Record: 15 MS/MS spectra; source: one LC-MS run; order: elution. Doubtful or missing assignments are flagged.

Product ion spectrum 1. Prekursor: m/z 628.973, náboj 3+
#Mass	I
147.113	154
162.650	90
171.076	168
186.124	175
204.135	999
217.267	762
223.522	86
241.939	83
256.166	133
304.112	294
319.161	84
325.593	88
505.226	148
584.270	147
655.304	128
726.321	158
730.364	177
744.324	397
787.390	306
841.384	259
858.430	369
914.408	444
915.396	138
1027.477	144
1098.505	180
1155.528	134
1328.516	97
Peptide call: GERGEAGSP(ox)GIAGPKGEDGK
P(correct): 40%
Peak annotations: y1 147.113; y2 204.135; y3 319.161; y5 505.226; y7 730.364; y8 787.390; y9 858.430; b8 744.324; b10 914.408; b11 1027.477; b12 1098.505; b13 1155.528; b18(2+) 841.384; y2-H2O 186.124; b8-H2O 726.321; internal-P(ox)G 171.076

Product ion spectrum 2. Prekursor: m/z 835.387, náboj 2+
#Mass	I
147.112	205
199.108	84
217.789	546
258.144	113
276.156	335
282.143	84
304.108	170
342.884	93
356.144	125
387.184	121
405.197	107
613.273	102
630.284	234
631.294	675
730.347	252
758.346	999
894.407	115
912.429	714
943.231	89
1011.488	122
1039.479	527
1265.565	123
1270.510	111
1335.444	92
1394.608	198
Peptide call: REAGSEGAP(ox)PAPEEEK
P(correct): 20%
Alternatives: REAGSEGAPP(ox)APEEEK 20%
Peak annotations, assuming the first: y1 147.112; y2 276.156; y3 405.197; y5 631.294; y8 912.429; b6 630.284; b8 758.346; b11 1039.479; b13 1265.565; b14 1394.608; y2-H2O 258.144; y3-H2O 387.184; y5-H2O 613.273; y8-H2O 894.407; a8 730.347; a11 1011.488; internal-AP(ox)P 282.143; internal-PEE 356.144

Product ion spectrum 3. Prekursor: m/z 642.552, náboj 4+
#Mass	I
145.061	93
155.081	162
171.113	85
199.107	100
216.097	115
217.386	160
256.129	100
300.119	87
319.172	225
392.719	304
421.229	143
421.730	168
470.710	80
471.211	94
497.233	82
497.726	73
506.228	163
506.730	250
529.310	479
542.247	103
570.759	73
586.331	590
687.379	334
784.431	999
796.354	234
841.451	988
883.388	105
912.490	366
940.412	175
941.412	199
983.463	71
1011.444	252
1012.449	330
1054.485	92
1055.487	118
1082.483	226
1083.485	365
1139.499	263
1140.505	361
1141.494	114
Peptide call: no peptide assigned

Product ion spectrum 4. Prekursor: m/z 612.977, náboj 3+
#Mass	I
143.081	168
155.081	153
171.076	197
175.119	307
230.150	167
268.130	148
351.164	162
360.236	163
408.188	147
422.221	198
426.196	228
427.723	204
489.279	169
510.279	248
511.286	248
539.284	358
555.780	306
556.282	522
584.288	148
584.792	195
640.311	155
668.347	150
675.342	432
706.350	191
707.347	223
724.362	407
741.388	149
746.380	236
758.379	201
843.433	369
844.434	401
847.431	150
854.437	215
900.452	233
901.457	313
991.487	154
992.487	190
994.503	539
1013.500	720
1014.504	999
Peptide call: RGSTGEIGPAGP(ox)P(ox)GP(ox)P(ox)GLR
P(correct): 40%
Peak annotations: y1 175.119; y7 741.388; y8 854.437; y8(2+) 427.723; b8 758.379; y7-NH3 724.362

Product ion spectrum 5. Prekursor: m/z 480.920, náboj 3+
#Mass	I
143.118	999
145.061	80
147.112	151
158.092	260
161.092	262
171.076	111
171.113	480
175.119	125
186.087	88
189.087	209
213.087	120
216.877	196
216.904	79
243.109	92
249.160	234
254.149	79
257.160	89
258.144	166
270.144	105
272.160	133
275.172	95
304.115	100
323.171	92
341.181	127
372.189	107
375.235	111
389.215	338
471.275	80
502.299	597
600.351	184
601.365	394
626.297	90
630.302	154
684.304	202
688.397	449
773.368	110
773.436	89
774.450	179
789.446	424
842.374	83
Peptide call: no confident match

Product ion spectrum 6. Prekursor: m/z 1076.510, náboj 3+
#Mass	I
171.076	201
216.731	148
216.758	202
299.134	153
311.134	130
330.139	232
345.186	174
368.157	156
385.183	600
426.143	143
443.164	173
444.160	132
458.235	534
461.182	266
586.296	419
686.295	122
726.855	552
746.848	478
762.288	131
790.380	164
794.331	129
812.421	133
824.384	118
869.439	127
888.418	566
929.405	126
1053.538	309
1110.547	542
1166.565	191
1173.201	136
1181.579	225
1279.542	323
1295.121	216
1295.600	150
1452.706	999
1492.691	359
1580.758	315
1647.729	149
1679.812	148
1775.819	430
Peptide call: GPSGP(ox)P(ox)GPDGNKGEP(ox)GVVGAP(ox)GTAGPSGPSGLPGER
P(correct): 15%
Alternatives: GPSGPP(ox)GP(ox)DGNKGEP(ox)GVVGAP(ox)GTAGPSGPSGLPGER 15%; GP(ox)SGPP(ox)GPDGNKGEP(ox)GVVGAP(ox)GTAGPSGPSGLPGER 10%
Peak annotations, assuming the first: y4 458.235; y8 812.421; y9 869.439; y11 1053.538; y12 1110.547; y13 1181.579; y16 1452.706; y16(2+) 726.855; y18 1580.758; y19 1679.812; b4 299.134; b9 794.331; b14 1279.542; b18 1647.729; b18(2+) 824.384; b20 1775.819; b20(2+) 888.418; internal-GP(ox) 171.076

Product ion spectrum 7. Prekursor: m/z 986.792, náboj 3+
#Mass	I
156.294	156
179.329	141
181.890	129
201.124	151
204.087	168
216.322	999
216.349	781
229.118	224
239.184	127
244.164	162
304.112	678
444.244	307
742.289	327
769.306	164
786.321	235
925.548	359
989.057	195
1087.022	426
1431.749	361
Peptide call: VEEDNQAPGEEEEAPSNAHPLASLP(ox)SPK
P(correct): 35%
Peak annotations: y2 244.164; y4 444.244; y9 925.548; y14 1431.749; y21(2+) 1087.022; b2 229.118; b7 786.321; b7-NH3 769.306; a2 201.124

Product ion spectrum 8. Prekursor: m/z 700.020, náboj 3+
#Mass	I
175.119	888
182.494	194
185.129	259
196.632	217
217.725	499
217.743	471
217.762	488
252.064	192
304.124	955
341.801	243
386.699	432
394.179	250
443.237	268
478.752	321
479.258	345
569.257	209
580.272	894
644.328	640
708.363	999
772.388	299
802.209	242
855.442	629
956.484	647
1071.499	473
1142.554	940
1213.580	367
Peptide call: (cam)-AQHLHQLAADTFKEFER
P(correct): 65%
Alternatives: AQH(cam)LHQLAADTFKEFER 5%
Peak annotations, assuming the first: y1 175.119; y4 580.272; y5 708.363; y6 855.442; y7 956.484; y8 1071.499; y10 1213.580; b3 394.179; b5 644.328; b6 772.388; b6(2+) 386.699; b7(2+) 443.237; b8(2+) 478.752; b10 1142.554; internal-LA 185.129; b8(2+) isotope 479.258

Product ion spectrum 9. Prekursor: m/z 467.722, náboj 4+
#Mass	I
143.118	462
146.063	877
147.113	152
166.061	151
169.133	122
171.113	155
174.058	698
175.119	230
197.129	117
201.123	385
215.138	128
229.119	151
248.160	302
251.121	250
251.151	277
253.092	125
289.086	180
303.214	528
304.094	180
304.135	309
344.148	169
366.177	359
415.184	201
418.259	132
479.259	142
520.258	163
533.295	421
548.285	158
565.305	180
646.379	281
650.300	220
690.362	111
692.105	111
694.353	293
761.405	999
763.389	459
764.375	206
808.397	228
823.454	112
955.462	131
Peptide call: IHDLSSEMFNEFDKR
P(correct): 99%
Peak annotations: y1 175.119; y2 303.214; y4 565.305; y5 694.353; y6 808.397; y7 955.462; b2 251.151; b3 366.177; b4 479.259; b5-H2O 548.285

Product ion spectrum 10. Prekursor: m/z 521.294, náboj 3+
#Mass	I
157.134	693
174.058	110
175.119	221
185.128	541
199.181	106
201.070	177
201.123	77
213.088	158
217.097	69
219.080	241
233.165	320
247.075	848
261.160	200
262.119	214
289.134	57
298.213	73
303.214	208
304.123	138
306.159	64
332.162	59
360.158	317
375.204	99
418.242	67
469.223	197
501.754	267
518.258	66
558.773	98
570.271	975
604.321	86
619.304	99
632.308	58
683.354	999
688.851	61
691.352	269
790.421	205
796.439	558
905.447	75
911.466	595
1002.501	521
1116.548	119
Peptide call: KLITPFELTVEDR via the M+1 peak
P(correct): 50%
Peak annotations: y1 175.119; y4 518.258; y5 619.304

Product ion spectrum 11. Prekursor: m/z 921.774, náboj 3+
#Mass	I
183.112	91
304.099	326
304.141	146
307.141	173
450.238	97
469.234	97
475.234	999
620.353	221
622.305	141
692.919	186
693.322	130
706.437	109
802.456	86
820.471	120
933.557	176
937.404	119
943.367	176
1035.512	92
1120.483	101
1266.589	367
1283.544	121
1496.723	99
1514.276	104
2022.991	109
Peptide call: HQALGITVLGSN(deam)STVSMQDEAFPAC(cam)K via the M+1 peak
P(correct): 85%
Peak annotations: y2 307.141; y4 475.234; y5 622.305; y8 937.404; y11 1283.544; b6 620.353; b8 820.471; b9 933.557; b20(2+) 1035.512; b8-H2O 802.456

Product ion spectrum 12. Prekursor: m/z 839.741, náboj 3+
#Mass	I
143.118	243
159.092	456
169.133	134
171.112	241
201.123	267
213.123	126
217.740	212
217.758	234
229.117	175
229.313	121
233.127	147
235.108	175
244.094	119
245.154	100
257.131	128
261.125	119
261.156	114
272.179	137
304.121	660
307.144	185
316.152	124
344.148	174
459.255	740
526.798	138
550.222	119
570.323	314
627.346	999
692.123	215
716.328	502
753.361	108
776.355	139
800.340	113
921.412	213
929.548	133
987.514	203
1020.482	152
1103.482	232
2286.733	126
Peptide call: VTVGGEKGTASPPTQ(deam)GC(cam)GAGGLGSGAGGK via the M+1 peak
P(correct): 50%
Alternatives: VTVGGEKGTASPPTQGC(cam)GAGGLGSGAGGK via the M+2 peak 10%
Peak annotations, assuming the first: y3 261.156; b2 201.123; b11 987.514

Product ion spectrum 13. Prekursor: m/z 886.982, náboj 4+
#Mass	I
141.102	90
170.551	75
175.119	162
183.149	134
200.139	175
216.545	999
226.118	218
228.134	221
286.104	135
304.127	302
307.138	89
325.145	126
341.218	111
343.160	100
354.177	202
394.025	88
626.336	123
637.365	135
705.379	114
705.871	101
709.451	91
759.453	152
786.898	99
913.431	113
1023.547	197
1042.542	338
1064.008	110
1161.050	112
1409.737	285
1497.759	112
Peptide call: LEGEFKQPIPASSLPQQIGIPASSLTQVVHSAGR via the M+2 peak
P(correct): 60%
Peak annotations: y1 175.119; y6 626.336; y14 1409.737; y14(2+) 705.379; y20(2+) 1023.547; b9 1042.542; b14 1497.759; internal-PASS 343.160; internal-PQQ 354.177; internal-PQQIGI 637.365

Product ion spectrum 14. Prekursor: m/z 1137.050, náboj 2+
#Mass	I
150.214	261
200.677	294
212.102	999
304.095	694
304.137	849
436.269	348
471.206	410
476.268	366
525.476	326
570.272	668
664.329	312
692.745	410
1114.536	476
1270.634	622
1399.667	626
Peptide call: GFVPNMQVEGVFYVNDSLEK via the M+1 peak
P(correct): 60%
Peak annotations: y4 476.268; y9 1114.536; y11 1270.634; y12 1399.667; internal-PNMQV 570.272

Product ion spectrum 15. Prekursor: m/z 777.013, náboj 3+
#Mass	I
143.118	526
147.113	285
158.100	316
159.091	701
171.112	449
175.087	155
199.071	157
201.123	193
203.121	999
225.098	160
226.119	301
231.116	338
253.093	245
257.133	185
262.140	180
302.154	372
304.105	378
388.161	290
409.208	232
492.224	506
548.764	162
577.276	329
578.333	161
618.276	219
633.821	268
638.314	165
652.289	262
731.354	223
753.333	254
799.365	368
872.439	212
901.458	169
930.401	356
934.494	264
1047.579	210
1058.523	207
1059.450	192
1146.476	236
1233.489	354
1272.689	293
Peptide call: MVSHYIHDLSSEMFNEFDK
P(correct): 99%
Peak annotations: y1 147.113; y2 262.140; y3 409.208; y5 652.289; y6 799.365; y7 930.401; y8 1059.450; y9 1146.476; b2 231.116; b5 618.276; b6 731.354; b8(2+) 492.224; b9(2+) 548.764; a2 203.121; internal-LS 201.123; internal-SH 225.098; internal-HD 253.093; internal-SHY 388.161

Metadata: The material is from Bos taurus. The digest was prepared with trypsin. Fragment spectra were generated by HCD and measured on Q Exactive HF.